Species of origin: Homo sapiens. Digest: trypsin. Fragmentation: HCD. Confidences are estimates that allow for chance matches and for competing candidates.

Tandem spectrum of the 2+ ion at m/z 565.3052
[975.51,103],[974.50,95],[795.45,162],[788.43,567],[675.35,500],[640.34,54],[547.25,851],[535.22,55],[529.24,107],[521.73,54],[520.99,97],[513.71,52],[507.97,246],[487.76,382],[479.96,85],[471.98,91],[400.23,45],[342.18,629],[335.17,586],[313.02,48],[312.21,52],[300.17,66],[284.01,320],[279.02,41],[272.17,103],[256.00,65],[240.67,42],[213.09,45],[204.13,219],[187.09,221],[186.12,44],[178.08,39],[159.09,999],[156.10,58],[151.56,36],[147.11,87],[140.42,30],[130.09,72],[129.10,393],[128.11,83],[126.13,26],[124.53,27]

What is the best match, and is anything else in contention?
(ac)-LWLKPDMGK [0.99]

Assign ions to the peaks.
128.11 a1 | 129.10 y1-H2O | 130.09 y1-NH3 | 147.11 y1 | 156.10 b1 | 159.09 Imm-W | 186.12 y2-H2O | 204.13 y2 | 213.09 int. PD | 272.17 int. WL-CO | 300.17 int. WL | 335.17 y3 | 342.18 b2 | 487.76 y8++ | 529.24 y5-H2O | 547.25 y5 | 675.35 y6 | 788.43 y7 | 974.50 y8 | 975.51 y8 isotope

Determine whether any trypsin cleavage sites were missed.
No site was missed.

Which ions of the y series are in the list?
y1, y2, y3, y5, y6, y7 and y8.